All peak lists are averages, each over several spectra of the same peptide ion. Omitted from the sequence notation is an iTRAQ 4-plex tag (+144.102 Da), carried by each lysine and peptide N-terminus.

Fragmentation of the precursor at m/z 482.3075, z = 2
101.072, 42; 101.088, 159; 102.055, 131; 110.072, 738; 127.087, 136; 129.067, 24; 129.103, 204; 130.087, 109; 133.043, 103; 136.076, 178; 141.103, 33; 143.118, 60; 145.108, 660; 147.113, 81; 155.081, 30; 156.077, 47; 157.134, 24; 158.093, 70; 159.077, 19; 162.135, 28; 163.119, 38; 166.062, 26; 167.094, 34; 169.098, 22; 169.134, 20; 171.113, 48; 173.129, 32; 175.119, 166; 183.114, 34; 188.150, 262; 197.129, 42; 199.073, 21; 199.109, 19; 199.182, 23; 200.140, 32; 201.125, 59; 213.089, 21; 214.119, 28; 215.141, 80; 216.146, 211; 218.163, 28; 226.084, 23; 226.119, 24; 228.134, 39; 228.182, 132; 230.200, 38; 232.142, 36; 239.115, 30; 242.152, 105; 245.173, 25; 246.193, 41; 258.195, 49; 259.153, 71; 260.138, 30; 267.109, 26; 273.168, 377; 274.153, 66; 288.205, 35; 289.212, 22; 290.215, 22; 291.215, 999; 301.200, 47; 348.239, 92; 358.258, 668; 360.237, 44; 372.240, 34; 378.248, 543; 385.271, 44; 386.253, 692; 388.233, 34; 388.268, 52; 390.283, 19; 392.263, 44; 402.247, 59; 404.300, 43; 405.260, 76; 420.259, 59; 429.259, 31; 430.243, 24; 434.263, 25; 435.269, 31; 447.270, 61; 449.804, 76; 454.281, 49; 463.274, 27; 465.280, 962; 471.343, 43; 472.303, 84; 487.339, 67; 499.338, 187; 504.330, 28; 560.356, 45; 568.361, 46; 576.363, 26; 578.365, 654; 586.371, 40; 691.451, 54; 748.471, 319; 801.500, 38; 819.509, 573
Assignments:
ion	m/z
y1	291.215
y2	378.248
y3	465.280
y4	578.365
y5	691.451
y6	748.471
b1	216.146
b2	273.168
b3	386.253
b4	499.338
b5	586.371
y2-H2O	360.237
y3-H2O	447.270
y4-H2O	560.356
b5-H2O	568.361
a1	188.150
a2	245.173
a3	358.258
a4	471.343
int(GI-CO)	143.118
int(GI)	171.113
int(IS-CO)	173.129
int(IS-H2O)	183.114
int(IS)	201.125
whole tag	145.108
Match: AGIISSK
Match probability: 0.99
Lower-ranked matches: -
PTMs: only the fixed ones | Chemical formula: C37[13C]6H78N10[15N]2O12 | Theoretical neutral mass: 962.6004 Da | Intensity explained: 58% | Backbone bonds with an ion: 6 of 6 | Order taken from the database: none

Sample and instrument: Sample species: Plasmodium falciparum. Precursor fragmentation: HCD.